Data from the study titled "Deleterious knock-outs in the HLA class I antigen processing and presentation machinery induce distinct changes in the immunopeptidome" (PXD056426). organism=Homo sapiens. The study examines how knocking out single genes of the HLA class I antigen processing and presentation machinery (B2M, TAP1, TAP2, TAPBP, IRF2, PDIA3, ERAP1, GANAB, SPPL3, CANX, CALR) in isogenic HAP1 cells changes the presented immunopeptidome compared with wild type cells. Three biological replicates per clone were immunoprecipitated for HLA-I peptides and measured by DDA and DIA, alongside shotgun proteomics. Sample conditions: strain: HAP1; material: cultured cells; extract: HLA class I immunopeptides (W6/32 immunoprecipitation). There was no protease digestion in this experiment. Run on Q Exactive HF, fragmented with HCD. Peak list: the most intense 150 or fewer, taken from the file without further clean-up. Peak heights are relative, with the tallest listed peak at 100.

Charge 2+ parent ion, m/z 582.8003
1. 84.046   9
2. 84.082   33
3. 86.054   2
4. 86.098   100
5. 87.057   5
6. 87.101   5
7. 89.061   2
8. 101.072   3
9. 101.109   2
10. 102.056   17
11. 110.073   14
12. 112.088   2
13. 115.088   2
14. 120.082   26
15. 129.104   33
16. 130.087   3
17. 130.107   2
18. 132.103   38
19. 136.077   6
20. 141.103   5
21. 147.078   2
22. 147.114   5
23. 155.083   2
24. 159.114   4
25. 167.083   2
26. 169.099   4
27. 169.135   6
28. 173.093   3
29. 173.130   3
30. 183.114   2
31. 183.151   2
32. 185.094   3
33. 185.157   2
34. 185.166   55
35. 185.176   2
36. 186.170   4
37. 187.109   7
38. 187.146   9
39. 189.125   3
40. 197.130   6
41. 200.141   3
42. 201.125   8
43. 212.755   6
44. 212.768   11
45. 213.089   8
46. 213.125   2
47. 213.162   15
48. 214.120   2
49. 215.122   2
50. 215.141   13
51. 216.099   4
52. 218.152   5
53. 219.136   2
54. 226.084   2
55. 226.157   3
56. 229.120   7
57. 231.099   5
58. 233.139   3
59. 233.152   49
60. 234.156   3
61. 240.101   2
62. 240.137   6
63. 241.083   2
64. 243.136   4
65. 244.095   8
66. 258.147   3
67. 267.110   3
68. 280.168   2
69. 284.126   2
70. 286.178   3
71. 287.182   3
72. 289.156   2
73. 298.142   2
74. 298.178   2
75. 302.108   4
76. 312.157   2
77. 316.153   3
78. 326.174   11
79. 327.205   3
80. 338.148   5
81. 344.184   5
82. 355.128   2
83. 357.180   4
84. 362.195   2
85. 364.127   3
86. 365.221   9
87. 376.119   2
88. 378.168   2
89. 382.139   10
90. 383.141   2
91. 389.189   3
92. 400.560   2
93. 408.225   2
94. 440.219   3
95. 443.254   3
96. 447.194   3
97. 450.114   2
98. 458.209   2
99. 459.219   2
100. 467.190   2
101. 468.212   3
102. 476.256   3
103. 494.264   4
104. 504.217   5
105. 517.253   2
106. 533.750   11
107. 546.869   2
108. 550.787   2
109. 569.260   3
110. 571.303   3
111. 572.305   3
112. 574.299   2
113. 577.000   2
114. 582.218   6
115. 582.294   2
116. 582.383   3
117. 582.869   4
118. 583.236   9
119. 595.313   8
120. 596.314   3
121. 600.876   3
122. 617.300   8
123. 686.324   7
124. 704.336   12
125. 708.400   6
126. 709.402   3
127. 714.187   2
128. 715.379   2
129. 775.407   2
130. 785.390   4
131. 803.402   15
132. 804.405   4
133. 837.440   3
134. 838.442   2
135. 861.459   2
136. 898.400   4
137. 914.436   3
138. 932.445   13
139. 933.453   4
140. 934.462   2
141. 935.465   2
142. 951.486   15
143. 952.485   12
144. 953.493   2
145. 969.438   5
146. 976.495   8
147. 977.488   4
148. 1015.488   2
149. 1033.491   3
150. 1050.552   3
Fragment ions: y1+ +L (132.10), y2+ +T (233.15), y3+ +E (362.20), b2+ +KE (258.15), b3+ +M (389.19), b4+ +D (504.22), b5+ +L (617.30), b6+ +S (704.34), b7+ +V (803.40), b8+ +E (932.45), b9+ +T (1033.49), b9++ (517.25), y2-H2O+ (215.14), y3-H2O+ (344.18), y4-H2O+ (443.25), b2-H2O+ (240.14), b6-H2O+ (686.32), b7-H2O+ (785.39), b8-H2O+ (914.44), b8-NH3++ (458.21), b9-H2O+ (1015.49), a1+ (101.11), a7+ (775.41), int DLS-H2O (298.14), int DLS (316.15), int EMD (376.12), int MDLS (447.19), imm(E-H2O) (84.05), imm(K-NH3) (84.08), imm(L/I) (86.10), imm(E) (102.06), imm(L/I) isotope (87.10), y2+ isotope (234.16), b7+ isotope (804.41), b8+ isotope (933.45), b8+ 2nd isotope (934.46), b8+ 3rd isotope (935.47)
Best hit: KEMDLSVETL
Probability correct: 99%
PTMs: none
Chemical formula: C49H85N11O19S
Monoisotopic mass: 1163.5744 Da
Mass error: +10.0 ppm
Taxon: Homo sapiens
Measured neutral mass: 1163.586 Da